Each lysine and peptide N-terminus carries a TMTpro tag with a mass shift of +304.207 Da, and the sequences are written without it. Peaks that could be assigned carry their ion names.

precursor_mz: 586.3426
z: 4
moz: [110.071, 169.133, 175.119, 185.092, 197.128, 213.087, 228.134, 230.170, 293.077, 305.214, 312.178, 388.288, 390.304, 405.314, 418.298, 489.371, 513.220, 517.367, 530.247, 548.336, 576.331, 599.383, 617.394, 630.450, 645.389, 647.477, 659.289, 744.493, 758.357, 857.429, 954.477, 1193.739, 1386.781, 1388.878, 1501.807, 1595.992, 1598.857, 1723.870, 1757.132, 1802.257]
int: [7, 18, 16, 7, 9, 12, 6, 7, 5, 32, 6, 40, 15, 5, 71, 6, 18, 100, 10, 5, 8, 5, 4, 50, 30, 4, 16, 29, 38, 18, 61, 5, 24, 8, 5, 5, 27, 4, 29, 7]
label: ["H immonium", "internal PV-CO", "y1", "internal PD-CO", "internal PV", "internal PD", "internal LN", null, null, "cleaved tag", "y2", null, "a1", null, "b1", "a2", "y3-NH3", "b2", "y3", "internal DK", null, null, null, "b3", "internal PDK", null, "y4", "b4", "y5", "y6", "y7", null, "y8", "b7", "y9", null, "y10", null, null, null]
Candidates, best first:
* IVLNPDKPVVEW(+31.99)HR (confidence 90%)
Elemental formula: C95[13C]14H174N24[15N]4O28
Calculated mass: 2341.3403 Da
Explained intensity: 83%
Backbone bonds with an ion: 13 of 13
Species: Mus musculus

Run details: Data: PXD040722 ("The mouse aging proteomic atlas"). Sample from Mus musculus. Sample details: strain: C57BL/6J; genotype: wild type; mixed in run: ages 6, 15, 24 and 30 months. Digested with trypsin. The instrument in this experiment was Orbitrap Fusion Lumos.